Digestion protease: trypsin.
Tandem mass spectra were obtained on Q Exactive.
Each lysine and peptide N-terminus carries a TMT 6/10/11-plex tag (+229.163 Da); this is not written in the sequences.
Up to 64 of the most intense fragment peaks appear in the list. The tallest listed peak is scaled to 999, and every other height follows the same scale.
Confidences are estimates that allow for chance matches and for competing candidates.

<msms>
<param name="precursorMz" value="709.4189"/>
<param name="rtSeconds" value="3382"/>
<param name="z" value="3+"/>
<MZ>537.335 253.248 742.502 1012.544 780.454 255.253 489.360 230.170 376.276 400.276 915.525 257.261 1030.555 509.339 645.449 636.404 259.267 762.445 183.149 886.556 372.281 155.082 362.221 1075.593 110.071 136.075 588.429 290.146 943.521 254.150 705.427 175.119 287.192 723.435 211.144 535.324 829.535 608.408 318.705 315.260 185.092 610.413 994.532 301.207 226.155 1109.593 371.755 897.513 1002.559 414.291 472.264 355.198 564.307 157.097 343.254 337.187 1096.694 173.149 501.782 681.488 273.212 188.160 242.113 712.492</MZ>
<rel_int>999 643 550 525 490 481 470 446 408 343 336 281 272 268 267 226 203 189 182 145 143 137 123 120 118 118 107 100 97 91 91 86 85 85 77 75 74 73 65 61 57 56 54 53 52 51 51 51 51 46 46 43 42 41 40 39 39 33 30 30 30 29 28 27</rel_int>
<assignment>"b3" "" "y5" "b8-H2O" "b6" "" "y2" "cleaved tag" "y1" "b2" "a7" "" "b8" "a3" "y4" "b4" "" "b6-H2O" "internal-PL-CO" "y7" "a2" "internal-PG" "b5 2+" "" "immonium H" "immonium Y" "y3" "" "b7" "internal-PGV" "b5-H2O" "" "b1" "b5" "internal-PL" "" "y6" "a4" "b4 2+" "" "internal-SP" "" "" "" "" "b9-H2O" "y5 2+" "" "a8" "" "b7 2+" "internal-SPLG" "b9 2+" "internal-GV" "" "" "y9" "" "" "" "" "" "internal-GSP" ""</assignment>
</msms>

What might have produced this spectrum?
GIHVSGYSPLGSPGVLK, probability 99%

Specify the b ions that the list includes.
b1, b2, b3, b4, b5, b6, b7, b8 and b9.

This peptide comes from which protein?
NADPH-dependent aldo-keto reductase (KIW84_076560, A0A9D4W070, Pisum sativum), residues 203 to 219.

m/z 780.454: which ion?
mz=780.454; ion=b6; description=the first 6 residues (GIHVSG), charge 1+